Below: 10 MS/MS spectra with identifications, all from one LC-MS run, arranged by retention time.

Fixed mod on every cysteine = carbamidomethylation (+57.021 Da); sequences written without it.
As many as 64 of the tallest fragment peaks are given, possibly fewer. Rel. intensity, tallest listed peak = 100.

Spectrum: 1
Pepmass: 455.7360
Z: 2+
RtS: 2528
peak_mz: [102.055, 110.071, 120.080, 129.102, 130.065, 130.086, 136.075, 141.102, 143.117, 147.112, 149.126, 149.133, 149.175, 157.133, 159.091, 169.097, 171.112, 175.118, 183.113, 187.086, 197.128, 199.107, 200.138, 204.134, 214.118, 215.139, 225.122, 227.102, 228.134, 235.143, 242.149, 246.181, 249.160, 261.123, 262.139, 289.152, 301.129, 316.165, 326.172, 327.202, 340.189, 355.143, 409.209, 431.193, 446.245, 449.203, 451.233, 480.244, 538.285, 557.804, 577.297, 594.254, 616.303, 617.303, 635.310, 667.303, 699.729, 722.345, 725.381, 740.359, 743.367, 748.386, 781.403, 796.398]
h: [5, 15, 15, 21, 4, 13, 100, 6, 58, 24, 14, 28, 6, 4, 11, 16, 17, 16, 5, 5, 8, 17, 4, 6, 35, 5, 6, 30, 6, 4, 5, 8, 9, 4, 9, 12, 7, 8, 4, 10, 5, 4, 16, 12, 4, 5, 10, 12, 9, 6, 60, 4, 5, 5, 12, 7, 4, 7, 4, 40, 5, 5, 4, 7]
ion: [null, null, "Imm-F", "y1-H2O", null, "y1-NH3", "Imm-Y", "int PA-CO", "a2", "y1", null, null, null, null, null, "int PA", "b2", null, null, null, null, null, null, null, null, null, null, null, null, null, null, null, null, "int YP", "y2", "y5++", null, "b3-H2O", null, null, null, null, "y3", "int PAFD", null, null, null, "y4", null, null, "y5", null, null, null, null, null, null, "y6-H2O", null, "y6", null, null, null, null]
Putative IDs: {"AVYPAFDK": "near certain, 99%"}
Explained intensity: 54%
From protein: Mineralization regulator ANKH (ANKH, Q9HCJ1)
Location: 298-305
Organism: Homo sapiens
Order not shown by the fragments: A1-V2

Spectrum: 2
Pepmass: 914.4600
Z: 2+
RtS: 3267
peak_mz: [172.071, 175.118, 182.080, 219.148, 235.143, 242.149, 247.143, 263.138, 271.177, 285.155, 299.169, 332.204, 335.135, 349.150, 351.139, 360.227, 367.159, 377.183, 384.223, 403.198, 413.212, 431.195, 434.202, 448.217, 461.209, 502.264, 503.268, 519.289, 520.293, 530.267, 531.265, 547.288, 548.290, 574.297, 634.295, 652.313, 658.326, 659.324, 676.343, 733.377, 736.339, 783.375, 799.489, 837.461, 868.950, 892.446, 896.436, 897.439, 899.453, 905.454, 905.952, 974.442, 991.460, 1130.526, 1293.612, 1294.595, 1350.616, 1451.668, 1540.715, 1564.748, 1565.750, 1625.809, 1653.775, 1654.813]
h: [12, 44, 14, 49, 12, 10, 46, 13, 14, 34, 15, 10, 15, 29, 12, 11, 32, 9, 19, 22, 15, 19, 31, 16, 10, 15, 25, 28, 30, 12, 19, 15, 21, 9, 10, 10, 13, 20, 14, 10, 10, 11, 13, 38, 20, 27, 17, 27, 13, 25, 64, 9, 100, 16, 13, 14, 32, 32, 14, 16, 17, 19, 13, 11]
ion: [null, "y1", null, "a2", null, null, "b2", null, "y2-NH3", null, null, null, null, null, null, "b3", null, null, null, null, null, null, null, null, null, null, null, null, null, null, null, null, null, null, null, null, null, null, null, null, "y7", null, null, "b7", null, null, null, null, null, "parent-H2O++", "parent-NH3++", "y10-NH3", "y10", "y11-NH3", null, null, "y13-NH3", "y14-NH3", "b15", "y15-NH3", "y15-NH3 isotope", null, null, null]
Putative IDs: {"FVLTGYRPASSGSGCLR": "very likely, 90%"}
Explained intensity: 40%
From protein: Progestin and adipoQ receptor family member 4 (PAQR4, Q8N4S7)
Location: 24-40
Organism: Homo sapiens
Order not shown by the fragments: F1-V2, T4-R7, P8-S10, S11-C15

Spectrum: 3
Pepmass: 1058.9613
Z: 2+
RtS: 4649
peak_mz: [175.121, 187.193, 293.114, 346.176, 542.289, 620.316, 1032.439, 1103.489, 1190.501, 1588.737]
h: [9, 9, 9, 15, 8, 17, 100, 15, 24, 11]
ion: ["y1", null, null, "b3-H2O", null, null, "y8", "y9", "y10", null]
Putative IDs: {"LSYVYDWSAPPSQCCQR": "very likely, 90%"}
Explained intensity: 75%
From protein: Beta-1,3-galactosyltransferase 6 (B3GALT6, Q96L58)
Location: 308-324
Organism: Homo sapiens
Order not shown by the fragments: L1-W7, P10-Q16

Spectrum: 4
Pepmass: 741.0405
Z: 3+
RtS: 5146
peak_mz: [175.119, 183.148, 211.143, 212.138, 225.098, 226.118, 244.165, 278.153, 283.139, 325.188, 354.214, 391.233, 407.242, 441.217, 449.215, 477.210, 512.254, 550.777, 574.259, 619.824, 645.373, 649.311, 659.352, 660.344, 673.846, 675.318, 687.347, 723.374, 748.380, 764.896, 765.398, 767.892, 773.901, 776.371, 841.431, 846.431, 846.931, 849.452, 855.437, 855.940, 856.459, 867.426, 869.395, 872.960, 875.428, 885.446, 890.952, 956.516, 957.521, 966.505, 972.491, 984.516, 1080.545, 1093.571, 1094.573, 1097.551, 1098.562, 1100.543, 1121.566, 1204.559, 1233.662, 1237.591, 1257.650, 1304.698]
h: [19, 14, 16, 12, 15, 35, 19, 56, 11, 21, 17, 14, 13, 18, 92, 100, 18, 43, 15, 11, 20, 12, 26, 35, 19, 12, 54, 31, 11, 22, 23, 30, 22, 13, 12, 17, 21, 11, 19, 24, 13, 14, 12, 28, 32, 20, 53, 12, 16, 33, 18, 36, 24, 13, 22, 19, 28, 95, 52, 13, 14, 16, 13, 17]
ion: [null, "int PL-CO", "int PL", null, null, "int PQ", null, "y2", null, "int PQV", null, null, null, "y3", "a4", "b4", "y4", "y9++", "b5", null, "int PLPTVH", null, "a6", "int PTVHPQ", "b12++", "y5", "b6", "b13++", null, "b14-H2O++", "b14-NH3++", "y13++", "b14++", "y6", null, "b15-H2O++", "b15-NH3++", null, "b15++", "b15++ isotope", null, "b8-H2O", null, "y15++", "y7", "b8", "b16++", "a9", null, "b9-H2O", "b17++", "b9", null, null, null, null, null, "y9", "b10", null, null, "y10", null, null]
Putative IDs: {"[-17.0265]-QLDHPLPTVHPQVTYAYMK": "near certain, 99%"}
Explained intensity: 76%
From protein: Serine/threonine-protein kinase mTOR (MTOR, P42345)
Location: 1684-1702
Organism: Homo sapiens
Order not shown by the fragments: Q1-H4, P7-T8, P11-Q12, M18-K19

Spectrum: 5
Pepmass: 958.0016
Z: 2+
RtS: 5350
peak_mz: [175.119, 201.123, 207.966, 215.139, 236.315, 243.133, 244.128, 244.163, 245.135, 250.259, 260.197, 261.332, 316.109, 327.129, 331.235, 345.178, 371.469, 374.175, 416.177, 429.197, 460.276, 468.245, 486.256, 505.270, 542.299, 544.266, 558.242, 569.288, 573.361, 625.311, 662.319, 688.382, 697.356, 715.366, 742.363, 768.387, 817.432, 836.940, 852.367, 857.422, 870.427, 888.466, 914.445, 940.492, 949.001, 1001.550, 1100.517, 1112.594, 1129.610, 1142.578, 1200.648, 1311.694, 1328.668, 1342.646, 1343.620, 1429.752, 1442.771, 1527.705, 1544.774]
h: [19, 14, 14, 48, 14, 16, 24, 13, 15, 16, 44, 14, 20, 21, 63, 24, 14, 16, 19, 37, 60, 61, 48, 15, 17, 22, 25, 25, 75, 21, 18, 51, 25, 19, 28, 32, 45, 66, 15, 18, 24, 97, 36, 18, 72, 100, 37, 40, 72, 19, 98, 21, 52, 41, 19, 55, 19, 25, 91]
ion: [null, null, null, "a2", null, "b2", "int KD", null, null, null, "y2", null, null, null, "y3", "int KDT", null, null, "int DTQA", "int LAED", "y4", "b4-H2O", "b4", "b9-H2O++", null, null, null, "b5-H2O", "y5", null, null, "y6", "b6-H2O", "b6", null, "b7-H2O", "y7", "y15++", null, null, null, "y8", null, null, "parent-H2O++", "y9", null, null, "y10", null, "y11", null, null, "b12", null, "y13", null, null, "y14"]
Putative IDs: {"EIKDTQAQLAEDIEALK": "near certain, 99%"}
Explained intensity: 68%
From protein: Transmembrane and coiled-coil domain protein 3 (TMCC3, Q9ULS5)
Location: 296-312
Organism: Homo sapiens
Order not shown by the fragments: E1-I2, T5-Q6, L16-K17

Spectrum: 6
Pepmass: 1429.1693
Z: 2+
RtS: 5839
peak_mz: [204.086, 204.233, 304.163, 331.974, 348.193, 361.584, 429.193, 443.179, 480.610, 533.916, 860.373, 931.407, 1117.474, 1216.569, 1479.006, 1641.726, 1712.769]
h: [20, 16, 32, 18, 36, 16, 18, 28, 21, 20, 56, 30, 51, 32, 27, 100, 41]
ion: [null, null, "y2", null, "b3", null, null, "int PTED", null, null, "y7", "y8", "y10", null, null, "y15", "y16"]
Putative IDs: {"ALYLEPTEDLAPAQEVGEAPSQEDER": "very likely, 90%"}
Explained intensity: 66%
From protein: Myotubularin-related protein 5 (SBF1, O95248)
Location: 697-722
Organism: Homo sapiens
Order not shown by the fragments: A1-Y3, L4-L10, P12-V16, G17-E18, P20-D24, E25-R26

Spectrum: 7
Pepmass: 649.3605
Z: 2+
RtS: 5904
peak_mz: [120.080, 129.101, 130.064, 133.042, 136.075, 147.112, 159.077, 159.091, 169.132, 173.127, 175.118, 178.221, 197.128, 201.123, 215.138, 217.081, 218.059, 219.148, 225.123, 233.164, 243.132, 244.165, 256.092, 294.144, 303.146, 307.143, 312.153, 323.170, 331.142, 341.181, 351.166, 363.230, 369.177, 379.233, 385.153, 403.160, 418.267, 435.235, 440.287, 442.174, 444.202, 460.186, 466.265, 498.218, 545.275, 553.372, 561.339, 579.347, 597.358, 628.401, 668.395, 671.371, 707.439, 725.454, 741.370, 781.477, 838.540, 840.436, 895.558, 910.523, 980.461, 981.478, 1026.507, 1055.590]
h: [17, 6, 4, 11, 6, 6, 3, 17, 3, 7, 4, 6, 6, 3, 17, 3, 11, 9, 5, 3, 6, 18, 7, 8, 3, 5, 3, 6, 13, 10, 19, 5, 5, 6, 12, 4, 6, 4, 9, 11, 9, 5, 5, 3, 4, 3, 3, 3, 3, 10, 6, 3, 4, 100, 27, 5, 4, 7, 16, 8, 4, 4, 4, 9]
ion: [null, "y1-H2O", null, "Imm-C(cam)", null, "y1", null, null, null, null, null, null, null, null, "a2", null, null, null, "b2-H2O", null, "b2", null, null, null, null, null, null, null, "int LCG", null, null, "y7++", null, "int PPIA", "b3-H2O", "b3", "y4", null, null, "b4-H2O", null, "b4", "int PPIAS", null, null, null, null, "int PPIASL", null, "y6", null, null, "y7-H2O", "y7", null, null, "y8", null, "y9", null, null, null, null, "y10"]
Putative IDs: {"ELCGLPPIASLK": "near certain, 99%"}
Explained intensity: 47%
From protein: Inactive phospholipase C-like protein 1 (PLCL1, Q15111)
Location: 913-924
Organism: Homo sapiens
Order not shown by the fragments: E1-L2, P7-I8, A9-L11
Probably co-isolated: EGSIEIDIPVPK [z=2] - 244.165 (y2); 440.287 (y4); 553.372 (y5); 668.395 (y6); 781.477 (y7); 910.523 (y8)

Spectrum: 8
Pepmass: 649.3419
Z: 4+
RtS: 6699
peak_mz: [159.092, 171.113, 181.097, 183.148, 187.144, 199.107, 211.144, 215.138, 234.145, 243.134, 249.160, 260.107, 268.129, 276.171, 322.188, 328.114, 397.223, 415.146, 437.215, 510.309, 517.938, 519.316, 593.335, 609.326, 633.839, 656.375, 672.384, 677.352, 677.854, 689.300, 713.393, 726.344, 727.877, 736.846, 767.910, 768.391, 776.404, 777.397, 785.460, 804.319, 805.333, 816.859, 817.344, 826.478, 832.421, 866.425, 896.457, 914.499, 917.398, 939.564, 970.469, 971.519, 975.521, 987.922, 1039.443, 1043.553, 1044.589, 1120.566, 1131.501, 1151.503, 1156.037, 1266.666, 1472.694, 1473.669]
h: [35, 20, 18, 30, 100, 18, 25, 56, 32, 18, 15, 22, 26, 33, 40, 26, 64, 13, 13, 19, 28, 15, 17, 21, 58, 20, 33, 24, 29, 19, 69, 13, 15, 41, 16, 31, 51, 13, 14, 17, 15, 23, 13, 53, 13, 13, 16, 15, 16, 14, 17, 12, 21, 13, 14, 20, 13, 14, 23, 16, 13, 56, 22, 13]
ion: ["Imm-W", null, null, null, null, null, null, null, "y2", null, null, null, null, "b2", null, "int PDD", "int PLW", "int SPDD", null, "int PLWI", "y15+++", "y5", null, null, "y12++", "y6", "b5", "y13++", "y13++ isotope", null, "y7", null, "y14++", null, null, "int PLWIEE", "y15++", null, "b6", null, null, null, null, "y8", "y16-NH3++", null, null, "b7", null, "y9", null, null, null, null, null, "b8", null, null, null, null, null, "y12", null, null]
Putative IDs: {"FKPLWIEEPTSPDDILGHATISK": "near certain, 99%"}
Explained intensity: 48%
From protein: Mitochondrial enolase superfamily member 1 (ENOSF1, Q7L5Y1)
Location: 270-292
Organism: Homo sapiens
Order not shown by the fragments: F1-K2, P3-W5, P12-D14, A19-I21, S22-K23

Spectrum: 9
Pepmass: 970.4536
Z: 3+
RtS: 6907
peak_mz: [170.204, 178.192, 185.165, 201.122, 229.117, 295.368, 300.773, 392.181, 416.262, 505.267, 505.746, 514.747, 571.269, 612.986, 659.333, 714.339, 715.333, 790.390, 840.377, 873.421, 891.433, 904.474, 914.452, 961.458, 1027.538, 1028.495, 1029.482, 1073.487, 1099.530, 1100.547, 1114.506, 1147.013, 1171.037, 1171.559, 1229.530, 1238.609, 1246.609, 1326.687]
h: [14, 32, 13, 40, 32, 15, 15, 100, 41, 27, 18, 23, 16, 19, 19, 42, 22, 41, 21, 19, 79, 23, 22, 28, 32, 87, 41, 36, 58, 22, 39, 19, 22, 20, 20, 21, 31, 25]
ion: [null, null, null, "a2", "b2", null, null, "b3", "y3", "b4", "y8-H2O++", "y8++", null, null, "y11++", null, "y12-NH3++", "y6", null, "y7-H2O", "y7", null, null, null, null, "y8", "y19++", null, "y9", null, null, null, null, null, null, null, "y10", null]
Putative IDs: {"DLYILM[+15.9949]SHTSGSAAEAFAHTMQDLQR": "very likely, 90%"}
Explained intensity: 57%
From protein: Retinol-binding protein 3 (RBP3, P10745)
Location: 839-864
Organism: Homo sapiens
Order not shown by the fragments: D1-L2, L5-S7, H8-E15, M21-D23, L24-R26
Probably co-isolated: GGLGEEAAEVLSIPEDTPR [z=2] - 714.339 (y6); 914.452 (y8); 1027.538 (y9); 1326.687 (y12)

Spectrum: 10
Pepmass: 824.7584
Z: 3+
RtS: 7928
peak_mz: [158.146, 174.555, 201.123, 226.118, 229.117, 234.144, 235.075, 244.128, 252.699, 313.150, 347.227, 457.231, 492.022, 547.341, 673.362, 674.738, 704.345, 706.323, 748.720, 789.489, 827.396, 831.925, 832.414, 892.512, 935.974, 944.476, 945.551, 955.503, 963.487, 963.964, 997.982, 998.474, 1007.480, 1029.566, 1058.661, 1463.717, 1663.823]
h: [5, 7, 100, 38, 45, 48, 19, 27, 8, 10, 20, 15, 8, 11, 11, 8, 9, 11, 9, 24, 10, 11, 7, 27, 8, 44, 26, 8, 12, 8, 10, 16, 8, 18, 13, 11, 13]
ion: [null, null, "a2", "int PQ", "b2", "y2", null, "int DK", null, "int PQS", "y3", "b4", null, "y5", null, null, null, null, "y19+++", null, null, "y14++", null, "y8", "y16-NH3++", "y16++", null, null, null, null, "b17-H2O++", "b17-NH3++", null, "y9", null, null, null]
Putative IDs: {"DILDKPQSICCLHTMLSLLSK": "very likely, 90%"}
Explained intensity: 67%
From protein: Rab3 GTPase-activating protein non-catalytic subunit (RAB3GAP2, Q9H2M9)
Location: 783-803
Organism: Homo sapiens
Order not shown by the fragments: D1-I2, L3-D4, P6-Q7, S8-L12, T14-L16, S17-L18, S20-K21

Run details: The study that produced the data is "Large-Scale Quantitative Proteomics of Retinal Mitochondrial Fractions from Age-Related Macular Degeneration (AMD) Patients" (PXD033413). Organism(s): Homo sapiens. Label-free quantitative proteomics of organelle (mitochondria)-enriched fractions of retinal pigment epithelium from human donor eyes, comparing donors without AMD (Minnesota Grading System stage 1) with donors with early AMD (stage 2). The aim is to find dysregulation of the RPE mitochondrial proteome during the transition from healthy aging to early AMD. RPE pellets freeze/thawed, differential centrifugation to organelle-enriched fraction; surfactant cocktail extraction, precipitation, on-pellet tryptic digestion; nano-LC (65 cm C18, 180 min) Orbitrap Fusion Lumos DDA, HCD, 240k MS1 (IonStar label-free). Sample conditions: material: retinal pigment epithelium, organelle-enriched fraction; clinical group: early AMD (Minnesota Grading System stage 2). Digestion was done with trypsin. Instrument | Orbitrap Fusion Lumos.